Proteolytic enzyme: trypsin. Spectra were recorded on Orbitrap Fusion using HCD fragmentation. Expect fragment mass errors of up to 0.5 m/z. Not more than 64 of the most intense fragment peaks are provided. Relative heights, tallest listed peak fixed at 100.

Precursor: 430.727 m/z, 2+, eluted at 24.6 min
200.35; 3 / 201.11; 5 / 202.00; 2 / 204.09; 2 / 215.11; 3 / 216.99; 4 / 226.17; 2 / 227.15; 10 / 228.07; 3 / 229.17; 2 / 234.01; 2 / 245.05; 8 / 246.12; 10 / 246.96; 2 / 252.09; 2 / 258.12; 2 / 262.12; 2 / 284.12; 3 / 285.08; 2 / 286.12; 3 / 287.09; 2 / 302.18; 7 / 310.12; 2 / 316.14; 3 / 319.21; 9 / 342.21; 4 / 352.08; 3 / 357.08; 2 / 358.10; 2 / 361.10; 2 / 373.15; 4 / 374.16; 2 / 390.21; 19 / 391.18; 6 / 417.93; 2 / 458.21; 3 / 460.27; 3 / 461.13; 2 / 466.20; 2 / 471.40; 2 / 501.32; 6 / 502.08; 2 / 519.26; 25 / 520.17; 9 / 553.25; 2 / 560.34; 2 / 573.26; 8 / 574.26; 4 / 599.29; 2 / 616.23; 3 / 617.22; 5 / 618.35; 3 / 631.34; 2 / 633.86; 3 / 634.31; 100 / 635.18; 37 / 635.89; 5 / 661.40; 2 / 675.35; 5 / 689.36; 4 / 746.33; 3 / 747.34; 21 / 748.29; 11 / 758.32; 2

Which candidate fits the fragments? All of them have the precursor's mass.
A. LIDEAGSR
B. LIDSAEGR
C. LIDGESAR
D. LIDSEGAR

Option A. Matches (b and y ions) = 11 for A, 8 for B, 7 for C and 8 for D.

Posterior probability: 99%
Fragment annotation:
- y2, 262.12
- y3, 319.21
- y4, 390.21
- y5, 519.26
- y6, 634.31
- y7, 747.34
- b2, 227.15
- b3, 342.21
- b6, 599.29
- y2-NH3, 245.05
- y3-NH3, 302.18
- y4-NH3, 373.15
- y5-H2O, 501.32
- y6-NH3, 617.22
- y4+i, 391.18
- y5+i, 520.17
- y6-NH3+i, 618.35
- y6+i, 635.18
- y7+i, 748.29